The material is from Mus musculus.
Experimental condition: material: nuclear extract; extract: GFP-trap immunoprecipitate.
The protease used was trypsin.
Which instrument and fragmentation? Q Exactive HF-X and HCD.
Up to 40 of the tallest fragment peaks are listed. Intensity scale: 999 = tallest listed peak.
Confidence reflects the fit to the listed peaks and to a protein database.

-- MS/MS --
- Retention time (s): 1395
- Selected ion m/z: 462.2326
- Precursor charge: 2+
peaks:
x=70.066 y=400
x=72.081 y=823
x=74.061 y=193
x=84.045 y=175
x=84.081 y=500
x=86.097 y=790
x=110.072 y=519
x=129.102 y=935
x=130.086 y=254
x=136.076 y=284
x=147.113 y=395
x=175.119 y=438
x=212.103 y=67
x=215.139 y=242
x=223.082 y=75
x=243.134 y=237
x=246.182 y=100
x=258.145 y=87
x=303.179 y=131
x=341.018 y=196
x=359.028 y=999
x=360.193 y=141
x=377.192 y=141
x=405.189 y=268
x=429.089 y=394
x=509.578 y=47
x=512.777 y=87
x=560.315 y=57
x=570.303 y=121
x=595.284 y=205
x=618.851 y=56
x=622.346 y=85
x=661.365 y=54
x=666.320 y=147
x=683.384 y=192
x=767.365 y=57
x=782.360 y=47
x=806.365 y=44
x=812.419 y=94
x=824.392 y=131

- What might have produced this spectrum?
  VGTAYEQR (confidence 0.99)

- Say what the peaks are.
  a2 (129.102), immonium V (72.081), y1 (175.119), immonium Y (136.076), y4 (595.284), immonium T (74.061), immonium E-H2O (84.045), y5 (666.320), y7 (824.392), y2 (303.179), b3 (258.145), y6 (767.365)

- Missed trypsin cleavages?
  Missed cleavages: none.

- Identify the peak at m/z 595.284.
  The annotation at m/z 595.284 is y4, which stands for the last 4 residues (YEQR), charge 1+.

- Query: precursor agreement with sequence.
  Referenced to the computed m/z of 462.2327, the error is -0.2 ppm.

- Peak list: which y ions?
  y1, y2, y4, y5, y6 and y7.